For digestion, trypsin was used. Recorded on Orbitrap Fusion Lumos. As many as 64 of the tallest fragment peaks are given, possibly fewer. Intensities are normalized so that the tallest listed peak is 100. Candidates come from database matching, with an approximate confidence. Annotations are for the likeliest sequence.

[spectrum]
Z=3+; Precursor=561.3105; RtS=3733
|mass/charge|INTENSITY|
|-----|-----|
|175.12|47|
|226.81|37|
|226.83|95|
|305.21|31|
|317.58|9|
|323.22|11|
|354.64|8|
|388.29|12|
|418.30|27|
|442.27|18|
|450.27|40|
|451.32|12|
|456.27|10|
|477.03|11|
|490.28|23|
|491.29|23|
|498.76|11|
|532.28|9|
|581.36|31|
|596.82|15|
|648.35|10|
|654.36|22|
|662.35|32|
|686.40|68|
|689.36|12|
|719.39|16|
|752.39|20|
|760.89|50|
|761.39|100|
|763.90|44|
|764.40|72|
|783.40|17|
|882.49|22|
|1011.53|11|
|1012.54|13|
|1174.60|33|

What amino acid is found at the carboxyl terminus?
Arginine, symbol R.

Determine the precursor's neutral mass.
Take the m/z, subtract 1.00728, multiply what remains by 3, and you get 1680.910 Da.

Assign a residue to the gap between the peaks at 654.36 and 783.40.
With a residue mass of 129.04, glutamate (E) matches the gap of 129.04.

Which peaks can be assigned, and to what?
175.12  y1
490.28  y4
686.40  y6
450.27  y8²⁺
491.29  b1
654.36  b2
783.40  b3
498.76  b5²⁺
596.82  b7²⁺
662.35  b8²⁺
882.49  y8-NH3
1011.53  y9-NH3
1174.60  y10-NH3
305.21  intact tag
1012.54  y9-NH3+i

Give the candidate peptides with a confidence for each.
{"[+304.2071]-WYEGRPVMIAR": "99%"}

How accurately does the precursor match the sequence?
A theoretical m/z of 561.3104 puts the error at +0.1 ppm.

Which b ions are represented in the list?
b1, b2, b3, b5, b7 and b8.

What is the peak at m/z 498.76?
It is b5²⁺ at m/z 498.76: the first 5 residues (WYEGR), charge 2+.